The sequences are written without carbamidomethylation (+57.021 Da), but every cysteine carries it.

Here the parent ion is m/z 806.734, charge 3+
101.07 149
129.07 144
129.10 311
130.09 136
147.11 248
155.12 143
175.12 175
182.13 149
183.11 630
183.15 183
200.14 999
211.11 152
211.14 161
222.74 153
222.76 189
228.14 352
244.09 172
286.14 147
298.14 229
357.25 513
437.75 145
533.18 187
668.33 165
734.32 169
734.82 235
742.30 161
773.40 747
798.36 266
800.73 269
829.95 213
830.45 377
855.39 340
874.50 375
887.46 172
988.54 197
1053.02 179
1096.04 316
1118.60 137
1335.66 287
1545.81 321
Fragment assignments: y1 +K = 147.11 | y3 +PL = 357.25 | y7 = 874.50 | y7(2+) = 437.75 | y8 +N = 988.54 | y11 +SME = 1335.66 | y11(2+) = 668.33 | y13 +PI = 1545.81 | y13(2+) = 773.40 | y14(2+) +L = 829.95 | y15(2+) +D = 887.46 | y19(2+) = 1096.04 | b2 +QV = 228.14 | y1-18 = 129.10 | y1-17 = 130.09 | b2-17 = 211.11 | b3-17 = 298.14 | b7-18 = 742.30 | b8-18 = 855.39 | a1 = 101.07 | a2 = 200.14 | p-18(3+) = 800.73 | LP-28 internal = 183.15 | LP internal = 211.14 | NE internal = 244.09 | y14(2+) iso1 = 830.45
Assignment: QVSSNEDLPISMENPYKEPLK
How sure: fairly high
Modified residues: none | Intensity explained: 73% | Organism: Homo sapiens

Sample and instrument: The sample analysed here came from Homo sapiens. Frag. method: HCD.